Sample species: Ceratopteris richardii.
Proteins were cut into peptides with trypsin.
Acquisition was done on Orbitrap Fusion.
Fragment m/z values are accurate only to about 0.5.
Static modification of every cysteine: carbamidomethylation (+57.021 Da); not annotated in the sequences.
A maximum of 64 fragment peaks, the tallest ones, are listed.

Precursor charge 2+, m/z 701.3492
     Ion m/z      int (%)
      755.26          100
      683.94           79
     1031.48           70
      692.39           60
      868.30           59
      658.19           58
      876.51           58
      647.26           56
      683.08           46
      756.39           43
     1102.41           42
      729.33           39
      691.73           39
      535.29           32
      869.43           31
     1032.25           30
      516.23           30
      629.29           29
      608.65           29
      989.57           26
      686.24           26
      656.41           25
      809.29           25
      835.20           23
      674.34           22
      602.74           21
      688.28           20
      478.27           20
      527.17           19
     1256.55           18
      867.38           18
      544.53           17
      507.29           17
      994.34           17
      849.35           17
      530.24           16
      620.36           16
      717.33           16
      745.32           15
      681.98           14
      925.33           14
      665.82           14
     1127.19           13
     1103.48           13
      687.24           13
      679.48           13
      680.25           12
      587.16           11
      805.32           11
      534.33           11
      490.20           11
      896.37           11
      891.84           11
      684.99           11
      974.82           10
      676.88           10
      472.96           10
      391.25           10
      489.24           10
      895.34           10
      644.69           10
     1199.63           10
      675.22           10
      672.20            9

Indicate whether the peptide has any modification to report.
Negative.

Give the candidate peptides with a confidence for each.
VSIAYLGYGSDEK
Probability correct: 0.99

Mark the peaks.
391.25 y3, 478.27 y4, 516.23 b5-H2O or y9^2+, 534.33 b5, 535.29 y5, 629.29 b6-H2O, 647.26 b6, 686.24 b7-H2O, 687.24 b7-H2O isotope, 692.39 p-H2O^2+, 755.26 y7, 756.39 y7 isotope, 849.35 b8-H2O, 867.38 b8, 868.30 y8, 869.43 y8 isotope, 1031.48 y9, 1102.41 y10, 1103.48 y10 isotope

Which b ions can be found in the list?
b5, b6 and b8.